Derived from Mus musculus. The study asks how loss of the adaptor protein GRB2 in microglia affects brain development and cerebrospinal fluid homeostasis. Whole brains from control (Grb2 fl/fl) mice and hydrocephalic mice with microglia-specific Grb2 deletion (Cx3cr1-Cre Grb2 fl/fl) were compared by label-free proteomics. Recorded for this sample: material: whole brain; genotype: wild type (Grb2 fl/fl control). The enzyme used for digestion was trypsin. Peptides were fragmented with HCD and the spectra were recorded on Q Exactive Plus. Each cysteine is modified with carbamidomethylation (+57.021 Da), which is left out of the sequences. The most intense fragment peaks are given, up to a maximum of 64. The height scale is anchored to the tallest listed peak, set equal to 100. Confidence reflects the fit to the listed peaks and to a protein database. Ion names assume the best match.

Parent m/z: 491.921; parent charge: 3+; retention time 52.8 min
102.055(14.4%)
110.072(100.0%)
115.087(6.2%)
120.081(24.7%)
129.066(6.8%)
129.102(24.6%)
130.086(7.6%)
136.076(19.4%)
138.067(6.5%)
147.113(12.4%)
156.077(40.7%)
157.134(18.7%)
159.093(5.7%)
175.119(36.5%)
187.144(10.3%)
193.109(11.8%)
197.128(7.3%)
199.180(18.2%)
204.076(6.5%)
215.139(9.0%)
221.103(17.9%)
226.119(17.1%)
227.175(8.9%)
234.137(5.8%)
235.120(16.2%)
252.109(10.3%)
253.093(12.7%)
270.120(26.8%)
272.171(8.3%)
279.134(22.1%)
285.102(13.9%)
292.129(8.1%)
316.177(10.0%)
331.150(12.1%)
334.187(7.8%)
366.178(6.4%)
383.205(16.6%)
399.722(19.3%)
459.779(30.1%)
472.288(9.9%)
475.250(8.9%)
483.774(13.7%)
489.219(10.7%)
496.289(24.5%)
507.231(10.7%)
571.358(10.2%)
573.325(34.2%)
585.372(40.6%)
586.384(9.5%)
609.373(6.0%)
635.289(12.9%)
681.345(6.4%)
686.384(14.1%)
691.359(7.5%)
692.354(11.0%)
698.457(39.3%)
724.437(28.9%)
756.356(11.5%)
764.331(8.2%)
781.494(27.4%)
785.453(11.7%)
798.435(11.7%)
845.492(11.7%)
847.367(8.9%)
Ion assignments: 110.072 [Imm-H]; 156.077 [y1]; 270.120 [y2]; 496.289 [y4]; 383.205 [y3]; 235.120 [b2]; 102.055 [Imm-E]; 635.289 [b6]; 253.093 [y2-NH3]; 331.150 [b3-H2O]; 489.219 [b5-H2O]; 507.231 [b5]; 252.109 [y2-H2O]; 847.367 [b8-H2O]; 764.331 [b7]; 138.067 [y1-H2O]; 366.178 [y3-NH3]; 609.373 [y5]
Top hit: HPNGTQETILLNH [0.99]
Modifications: none | Molecular formula: C63H100N20O21 | Share of listed intensity explained: 33% | Bonds covered: 9 of 12 | Protein: Aconitate hydratase, mitochondrial (Aco2, Q99KI0) | Position in protein: 744-756 | Taxon: Mus musculus | Residues whose order the peaks leave open: H1-P2, N3-T5